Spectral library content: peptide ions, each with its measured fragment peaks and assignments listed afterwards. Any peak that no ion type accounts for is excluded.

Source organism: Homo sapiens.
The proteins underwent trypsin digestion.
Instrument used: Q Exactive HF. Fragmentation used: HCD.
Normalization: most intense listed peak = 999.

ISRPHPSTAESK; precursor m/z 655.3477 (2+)
1) ion at 110.071, 173 imm H
2) ion at 112.087, 159 imm R-NH3
3) ion at 129.102, 999 y1-H2O
4) ion at 130.086, 222 y1-NH3
5) ion at 147.113, 440 y1
6) ion at 216.135, 152 y2-H2O
7) ion at 234.145, 846 y2
8) ion at 345.178, 161 y3-H2O
9) ion at 357.224, 291 b3
10) ion at 465.251, 137 b9-H2O 2+
11) ion at 474.257, 143 b9 2+
12) ion at 538.777, 393 b10 2+
13) ion at 582.295, 257 b11 2+
14) ion at 591.337, 847 b5
15) ion at 646.840, 592 precursor-NH3 2+
16) ion at 719.356, 516 y7
17) ion at 775.415, 162 b7
18) ion at 947.511, 197 b9
19) ion at 953.463, 270 y9
20) ion at 1048.551, 154 a10
21) ion at 1076.545, 707 b10
Assignment confidence: firm

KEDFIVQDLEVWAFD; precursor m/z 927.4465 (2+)
1) ion at 159.092, 999 imm W
2) ion at 281.114, 622 y2
3) ion at 605.326, 125 a5
4) ion at 633.326, 264 b5
5) ion at 732.392, 296 b6
6) ion at 975.478, 222 b8
7) ion at 1088.574, 201 b9
8) ion at 1217.603, 544 b10
9) ion at 1316.675, 756 b11
Assignment confidence: good

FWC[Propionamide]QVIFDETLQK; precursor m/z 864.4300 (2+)
1) ion at 120.081, 999 imm F
2) ion at 129.103, 586 y1-H2O
3) ion at 130.086, 280 y1-NH3
4) ion at 147.113, 520 y1
5) ion at 159.092, 362 imm W
6) ion at 306.160, 440 a2
7) ion at 334.155, 528 b2
8) ion at 402.181, 318 int C[Propionamide]QV
9) ion at 733.372, 225 y6
10) ion at 782.370, 214 y12-NH3 2+
11) ion at 880.445, 550 y7
12) ion at 993.523, 693 y8
13) ion at 1075.578, 231 y9-NH3
14) ion at 1076.590, 241 y9-NH3 iso1
15) ion at 1092.598, 577 y9
16) ion at 1394.705, 350 y11
Assignment confidence: firm